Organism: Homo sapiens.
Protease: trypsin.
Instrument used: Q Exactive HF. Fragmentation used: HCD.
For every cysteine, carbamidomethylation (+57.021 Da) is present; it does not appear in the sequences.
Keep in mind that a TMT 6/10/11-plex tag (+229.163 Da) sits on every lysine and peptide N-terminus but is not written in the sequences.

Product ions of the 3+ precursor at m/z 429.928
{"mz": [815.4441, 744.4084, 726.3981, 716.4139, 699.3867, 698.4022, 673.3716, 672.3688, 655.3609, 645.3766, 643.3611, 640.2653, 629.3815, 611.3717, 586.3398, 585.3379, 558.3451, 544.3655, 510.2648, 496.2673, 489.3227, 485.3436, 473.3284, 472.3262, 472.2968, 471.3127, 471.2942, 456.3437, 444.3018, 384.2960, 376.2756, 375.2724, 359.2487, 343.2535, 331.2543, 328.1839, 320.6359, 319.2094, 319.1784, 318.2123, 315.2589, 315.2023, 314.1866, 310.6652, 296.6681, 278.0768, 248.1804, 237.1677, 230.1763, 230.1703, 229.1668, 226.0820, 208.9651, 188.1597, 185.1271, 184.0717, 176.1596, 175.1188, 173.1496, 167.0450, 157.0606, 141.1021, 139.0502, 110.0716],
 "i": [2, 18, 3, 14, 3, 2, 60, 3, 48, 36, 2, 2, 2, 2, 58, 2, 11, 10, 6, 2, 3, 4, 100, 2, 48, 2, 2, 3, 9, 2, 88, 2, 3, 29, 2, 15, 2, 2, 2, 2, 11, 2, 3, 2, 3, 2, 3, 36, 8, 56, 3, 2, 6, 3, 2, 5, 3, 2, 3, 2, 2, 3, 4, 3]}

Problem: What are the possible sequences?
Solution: LENSAAPK
ID confidence: 99%
Other possibilities: none

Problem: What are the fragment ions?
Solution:
- 230.17: whole tag
- 237.17: y2++
- 315.26: a1
- 343.25: b1
- 359.25: y1-NH3
- 376.28: y1
- 444.30: a2
- 472.30: b2
- 473.33: y2
- 544.37: y3
- 558.35: a3
- 586.34: b3
- 645.38: a4
- 655.36: b4-H2O
- 673.37: b4
- 716.41: a5
- 726.40: b5-H2O
- 744.41: b5
- 815.44: b6

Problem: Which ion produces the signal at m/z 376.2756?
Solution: For m/z 376.2756, the assignment is y1: the last residue (K), charge 1+.

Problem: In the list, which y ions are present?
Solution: y1, y2 and y3.

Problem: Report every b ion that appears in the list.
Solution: b1, b2, b3, b4, b5 and b6.